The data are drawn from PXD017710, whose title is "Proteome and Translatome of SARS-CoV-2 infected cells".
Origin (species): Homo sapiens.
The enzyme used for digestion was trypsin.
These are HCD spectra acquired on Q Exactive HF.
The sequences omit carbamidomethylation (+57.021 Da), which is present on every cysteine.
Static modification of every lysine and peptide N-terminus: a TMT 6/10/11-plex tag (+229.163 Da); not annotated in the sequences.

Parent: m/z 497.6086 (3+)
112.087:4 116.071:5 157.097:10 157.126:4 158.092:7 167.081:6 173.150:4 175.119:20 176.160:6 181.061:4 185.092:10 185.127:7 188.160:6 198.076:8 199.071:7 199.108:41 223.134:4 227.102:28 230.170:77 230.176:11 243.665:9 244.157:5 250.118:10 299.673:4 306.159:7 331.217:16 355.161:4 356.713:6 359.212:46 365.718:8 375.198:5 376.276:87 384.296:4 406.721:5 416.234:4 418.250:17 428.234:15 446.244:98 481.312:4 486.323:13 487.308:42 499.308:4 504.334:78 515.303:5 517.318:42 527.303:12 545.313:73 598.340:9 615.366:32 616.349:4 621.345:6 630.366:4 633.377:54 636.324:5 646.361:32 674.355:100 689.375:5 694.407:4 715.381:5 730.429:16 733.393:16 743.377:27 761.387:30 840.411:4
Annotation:
y1+	376.28
y2+	504.33
y3+	633.38
y4+	730.43
y4++	365.72
b1+	359.21
b2+	446.24
b3+	545.31
b4+	674.36
b5+	761.39
y2-H2O+	486.32
y2-NH3+	487.31
y2-NH3++	244.16
y3-H2O+	615.37
y3-NH3+	616.35
y4-H2O++	356.71
b2-H2O+	428.23
b3-H2O+	527.30
b5-H2O+	743.38
a1+	331.22
a2+	418.25
a3+	517.32
a4+	646.36
a5+	733.39
SP-CO internal	157.10
SP-H2O internal	167.08
SP internal	185.09
PE-CO internal	199.11
PE internal	227.10
PEQ internal	355.16
tag ion	230.17
Top candidate: ESVESPEQK - almost certain, 99%
PTMs: only the fixed ones | Molecular formula: C58[13C]8H109N13[15N]2O23 | Share of listed intensity explained: 84% | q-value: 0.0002 | Species: Homo sapiens | Measured neutral mass: 1489.804 Da | Order not fixed by the main ion series: none